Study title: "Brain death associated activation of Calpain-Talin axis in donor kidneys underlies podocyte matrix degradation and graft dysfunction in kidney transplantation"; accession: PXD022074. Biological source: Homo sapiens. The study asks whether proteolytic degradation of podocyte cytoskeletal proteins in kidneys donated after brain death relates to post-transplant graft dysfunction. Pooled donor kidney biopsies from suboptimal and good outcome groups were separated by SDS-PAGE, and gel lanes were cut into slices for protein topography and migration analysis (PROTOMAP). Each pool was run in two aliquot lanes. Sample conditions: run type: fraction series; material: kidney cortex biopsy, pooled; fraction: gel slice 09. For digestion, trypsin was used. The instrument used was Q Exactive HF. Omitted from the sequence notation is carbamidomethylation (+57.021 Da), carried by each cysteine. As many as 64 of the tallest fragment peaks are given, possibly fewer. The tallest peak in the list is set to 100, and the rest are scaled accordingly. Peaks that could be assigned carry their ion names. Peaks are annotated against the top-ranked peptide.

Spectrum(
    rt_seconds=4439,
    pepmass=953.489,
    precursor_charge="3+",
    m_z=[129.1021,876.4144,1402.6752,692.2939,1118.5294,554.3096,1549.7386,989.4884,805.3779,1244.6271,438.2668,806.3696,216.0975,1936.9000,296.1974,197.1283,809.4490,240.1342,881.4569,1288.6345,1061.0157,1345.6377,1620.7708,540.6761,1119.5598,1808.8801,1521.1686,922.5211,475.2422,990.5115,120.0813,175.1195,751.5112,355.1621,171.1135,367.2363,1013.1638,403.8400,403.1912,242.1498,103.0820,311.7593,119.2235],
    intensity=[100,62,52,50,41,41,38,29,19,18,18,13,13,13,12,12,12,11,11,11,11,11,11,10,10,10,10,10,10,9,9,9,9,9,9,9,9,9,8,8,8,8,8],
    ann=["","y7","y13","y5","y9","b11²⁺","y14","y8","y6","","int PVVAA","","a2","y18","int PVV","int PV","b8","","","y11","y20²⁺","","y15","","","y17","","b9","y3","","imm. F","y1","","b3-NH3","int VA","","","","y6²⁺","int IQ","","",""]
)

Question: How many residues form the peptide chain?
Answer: Peptide length = 27 residues.

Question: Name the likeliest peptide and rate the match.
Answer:
1) NEKPVVAAIQGMAFGGGLELALGCHYR (99%)

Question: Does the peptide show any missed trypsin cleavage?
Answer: There are none.

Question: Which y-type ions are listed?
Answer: y1, y3, y5, y6, y7, y8, y9, y11, y13, y14, y15, y17, y18 and y20.

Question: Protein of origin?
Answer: Peroxisomal bifunctional enzyme (EHHADH, Q08426), residues 86 to 112.